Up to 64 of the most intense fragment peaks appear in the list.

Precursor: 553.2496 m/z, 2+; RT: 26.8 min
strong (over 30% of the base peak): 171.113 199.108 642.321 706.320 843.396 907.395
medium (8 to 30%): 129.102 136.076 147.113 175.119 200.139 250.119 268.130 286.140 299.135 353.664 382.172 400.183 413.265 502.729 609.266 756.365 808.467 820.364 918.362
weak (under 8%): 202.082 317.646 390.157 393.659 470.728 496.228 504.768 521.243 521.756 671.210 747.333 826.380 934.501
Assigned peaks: y1 +R = 175.119, y5 = 609.266, y6 +P = 706.320, y6(2+) = 353.664, y7 +N = 820.364, y8 +S = 907.395, y9(2+) +P = 502.729, b2 +TP = 199.108, b3 +S = 286.140, b4 +N = 400.183, y6-64 = 642.321, y7-64 = 756.365, y8-64 = 843.396, y9-64(2+) = 470.728, b3-18 = 268.130, b4-18 = 382.172, a2 = 171.113, int(SN) = 202.082, int(PSN) = 299.135
Peptide: TPSNPTGM(+15.99)ER
Posterior probability: 99%
Alternatives: none close
Theoretical neutral mass: 1104.4870 Da
Precursor error: -2.1 ppm
Bonds covered: 6 of 9
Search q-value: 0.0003
From protein: DNA polymerase subunit gamma-1 (POLG, P54098)
Residues: 1199-1208
Organism: Homo sapiens
Measured neutral mass: 1104.485 Da

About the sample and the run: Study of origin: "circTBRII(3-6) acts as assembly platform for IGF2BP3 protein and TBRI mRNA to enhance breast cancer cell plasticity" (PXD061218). The biological material was derived from Homo sapiens. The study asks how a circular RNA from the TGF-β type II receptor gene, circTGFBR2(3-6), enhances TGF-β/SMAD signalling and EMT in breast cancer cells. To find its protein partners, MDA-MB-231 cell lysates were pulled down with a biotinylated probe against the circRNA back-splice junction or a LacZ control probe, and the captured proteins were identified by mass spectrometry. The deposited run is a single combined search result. Protease used: trypsin. The fragmentation method was HCD, and the measurements were made on Orbitrap Exploris 480.